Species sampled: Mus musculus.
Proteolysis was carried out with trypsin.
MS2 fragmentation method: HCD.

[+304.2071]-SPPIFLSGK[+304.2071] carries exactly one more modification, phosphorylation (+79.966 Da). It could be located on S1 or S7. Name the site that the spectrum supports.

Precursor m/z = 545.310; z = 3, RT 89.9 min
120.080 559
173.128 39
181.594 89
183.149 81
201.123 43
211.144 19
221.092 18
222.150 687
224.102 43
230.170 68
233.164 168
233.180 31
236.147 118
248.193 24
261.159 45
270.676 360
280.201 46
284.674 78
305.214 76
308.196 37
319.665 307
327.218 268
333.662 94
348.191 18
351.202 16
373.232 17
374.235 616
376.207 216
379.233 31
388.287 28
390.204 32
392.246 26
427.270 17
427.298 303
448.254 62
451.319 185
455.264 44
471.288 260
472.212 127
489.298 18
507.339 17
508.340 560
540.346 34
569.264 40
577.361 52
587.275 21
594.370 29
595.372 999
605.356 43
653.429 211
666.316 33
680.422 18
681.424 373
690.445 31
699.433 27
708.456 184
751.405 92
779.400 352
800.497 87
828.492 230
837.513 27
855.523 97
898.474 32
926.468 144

S1 is the modified position, so the peptide reads [+304.2071]-S[+79.9663]PPIFLSGK[+304.2071]. Ion evidence (y3 at 595.372, y4 at 708.456 and b4 at 779.400) fits S1, not S7.

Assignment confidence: 99%
Ions assigned: {"immonium F": 120.080, "internal-LS-CO": 173.128, "internal-PI-CO": 183.149, "internal-LS": 201.123, "internal-PI": 211.144, "internal-IF-CO": 233.164, "internal-IF": 261.159, "whole tag": 305.214, "internal-PPI": 308.196, "internal-FLS": 348.191, "y1": 451.319, "internal-PPIF": 455.264, "b2-H3PO4": 471.288, "b1": 472.212, "y2": 508.340, "b2": 569.264, "y3-H2O": 577.361, "y3": 595.372, "b3": 666.316, "b4-H3PO4": 681.424, "y4-H2O": 690.445, "y4": 708.456, "a4": 751.405, "b4": 779.400, "b5-H3PO4": 828.492, "y5-H2O": 837.513, "y5": 855.523, "a5": 898.474, "b5": 926.468}